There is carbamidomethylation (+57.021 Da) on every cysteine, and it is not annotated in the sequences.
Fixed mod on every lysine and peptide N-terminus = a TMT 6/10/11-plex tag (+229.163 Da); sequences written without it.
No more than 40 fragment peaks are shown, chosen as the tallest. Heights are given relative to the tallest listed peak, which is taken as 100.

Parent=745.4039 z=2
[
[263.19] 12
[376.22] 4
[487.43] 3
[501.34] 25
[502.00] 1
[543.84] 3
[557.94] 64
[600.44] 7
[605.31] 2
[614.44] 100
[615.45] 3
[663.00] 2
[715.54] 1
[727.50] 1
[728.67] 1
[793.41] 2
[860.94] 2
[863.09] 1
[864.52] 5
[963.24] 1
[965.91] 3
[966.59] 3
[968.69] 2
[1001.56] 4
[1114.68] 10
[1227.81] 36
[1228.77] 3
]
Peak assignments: [(263.19, "y2"), (376.22, "y3"), (501.34, "b6++"), (557.94, "b7++"), (614.44, "b8++"), (663.00, "b9++"), (793.41, "b4"), (864.52, "b5"), (1001.56, "b6"), (1114.68, "b7"), (1227.81, "b8"), (1228.77, "b8 M+1")]
Ranked matches: {"EWFTAHIIPF": 0.99}
Calculated monoisotopic mass: 1488.7968 Da
Intensity explained: 89%
Bond coverage: 6 of 9
Source protein: Palmitoyl-protein thioesterase 1 (Ppt1, O88531)
Peptide ends: one end was not made by the enzyme
Stretches of unproven order: E1-T4

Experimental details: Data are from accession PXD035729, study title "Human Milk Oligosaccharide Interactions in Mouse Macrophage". Sample species: Mus musculus. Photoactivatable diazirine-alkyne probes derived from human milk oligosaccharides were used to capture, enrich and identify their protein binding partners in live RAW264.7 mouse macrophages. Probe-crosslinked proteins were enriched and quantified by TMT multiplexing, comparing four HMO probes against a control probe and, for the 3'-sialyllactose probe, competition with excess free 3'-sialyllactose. Conditions of this sample: strain: RAW 264.7; material: macrophage cells; extract: streptavidin enrichment of probe-crosslinked proteins. Digest: trypsin. Fragmented by CID. Fragment tolerance: 0.5 m/z.